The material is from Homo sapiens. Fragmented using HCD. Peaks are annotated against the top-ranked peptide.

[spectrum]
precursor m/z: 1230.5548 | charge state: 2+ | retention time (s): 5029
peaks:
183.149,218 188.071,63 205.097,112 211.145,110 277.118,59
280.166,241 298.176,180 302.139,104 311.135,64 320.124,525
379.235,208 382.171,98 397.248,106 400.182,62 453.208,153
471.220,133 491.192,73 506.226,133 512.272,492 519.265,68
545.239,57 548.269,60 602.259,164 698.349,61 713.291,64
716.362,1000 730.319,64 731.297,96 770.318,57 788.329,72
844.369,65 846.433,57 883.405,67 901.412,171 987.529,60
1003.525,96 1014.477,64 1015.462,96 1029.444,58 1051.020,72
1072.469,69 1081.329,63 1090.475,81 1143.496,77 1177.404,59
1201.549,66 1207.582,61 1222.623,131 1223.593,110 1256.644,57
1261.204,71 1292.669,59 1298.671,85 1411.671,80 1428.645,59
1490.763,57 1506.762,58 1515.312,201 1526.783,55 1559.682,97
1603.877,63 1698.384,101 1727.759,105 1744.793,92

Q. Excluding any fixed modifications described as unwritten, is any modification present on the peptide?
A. No.

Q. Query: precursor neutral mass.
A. 2459.095 Da = 2 × (m/z − 1.00728).

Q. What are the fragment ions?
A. y1 +W (205.097), y2 +D (320.124), y4 +SV (506.226), y6 +PI (716.362), b4 (400.182), b5 +A (471.220), b6 +M (602.259), b7 +E (731.297), b8 +G (788.329), b9 +L (901.412), b10 +N (1015.462), b11 +G (1072.469), b14 +QDL (1428.645), b15 +M (1559.682), b17 +GQ (1744.793), y6-H2O (698.349), y9-H2O (1014.477), b3-H2O (311.135), b4-H2O (382.171), b5-H2O (453.208), b7-H2O (713.291), b8-H2O (770.318), b9-H2O (883.405), b17-NH3 (1727.759), int PI-CO (183.149), int PI (211.145), int PIS-H2O (280.166), int PIS (298.176), int PISVD (512.272)

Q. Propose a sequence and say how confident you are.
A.
1. EAQAAMEGLNGQDLMGQPISVDW - fairly confident, 90%

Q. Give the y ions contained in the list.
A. y1, y2, y4 and y6.

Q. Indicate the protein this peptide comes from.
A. RNA-binding protein 8A (RBM8A, Q9Y5S9), residues 126 to 148.

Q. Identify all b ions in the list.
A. b4, b5, b6, b7, b8, b9, b10, b11, b14, b15 and b17.